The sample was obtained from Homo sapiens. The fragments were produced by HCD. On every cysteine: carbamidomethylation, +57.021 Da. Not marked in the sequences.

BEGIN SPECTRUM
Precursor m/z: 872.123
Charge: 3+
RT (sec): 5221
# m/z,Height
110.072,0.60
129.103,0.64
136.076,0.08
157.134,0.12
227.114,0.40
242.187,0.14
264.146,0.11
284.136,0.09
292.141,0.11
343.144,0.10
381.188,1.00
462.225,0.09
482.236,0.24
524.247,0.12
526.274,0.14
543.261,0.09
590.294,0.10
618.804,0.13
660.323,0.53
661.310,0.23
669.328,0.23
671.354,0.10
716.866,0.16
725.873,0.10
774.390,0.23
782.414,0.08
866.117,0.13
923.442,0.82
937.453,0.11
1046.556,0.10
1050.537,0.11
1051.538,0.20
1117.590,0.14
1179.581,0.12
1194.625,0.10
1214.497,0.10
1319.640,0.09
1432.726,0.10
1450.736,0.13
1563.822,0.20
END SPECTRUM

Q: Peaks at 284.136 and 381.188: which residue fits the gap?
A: The spacing comes out at 97.052. That corresponds to proline (P), residue mass 97.053.

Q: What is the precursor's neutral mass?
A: 2613.347 Da, where the mass equals 3 times (m/z − 1.00728).

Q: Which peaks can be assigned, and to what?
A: [(227.114, "y2 +HA"), (284.136, "y3 +G"), (381.188, "y4 +P"), (482.236, "y5 +T"), (923.442, "y9"), (462.225, "y9++"), (1051.538, "y10 +K"), (526.274, "y10++"), (524.247, "b5"), (661.310, "b6 +H"), (774.390, "b7 +I"), (937.453, "b8 +Y"), (1050.537, "b9 +L"), (1179.581, "b10 +E"), (590.294, "b10++"), (618.804, "b11++ +G"), (669.328, "b12++ +T"), (1450.736, "b13 +L"), (725.873, "b13++"), (1563.822, "b14 +L"), (782.414, "b14++"), (1117.590, "b20++"), (1194.625, "b22++ +PG"), (1319.640, "b12-H2O"), (660.323, "b12-H2O++"), (1432.726, "b13-H2O"), (716.866, "b13-H2O++"), (157.134, "a2"), (866.117, "p-H2O+++"), (242.187, "int(LK)"), (292.141, "int(PGH)"), (343.144, "int(PNM)"), (543.261, "int(PNMVT)"), (110.072, "imm(H)"), (136.076, "imm(Y)")]

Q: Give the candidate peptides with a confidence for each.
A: ALSDHHIYLEGTLLKPNMVTPGHA (confidence 99%)

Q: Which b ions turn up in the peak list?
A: b5, b6, b7, b8, b9, b10, b11, b12, b13, b14, b20 and b22.

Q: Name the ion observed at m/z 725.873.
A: It is b13++ at m/z 725.873: the first 13 residues (ALSDHHIYLEGTL), charge 2+.

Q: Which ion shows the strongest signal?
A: For m/z 381.188, the assignment is y4: the last 4 residues (PGHA), charge 1+.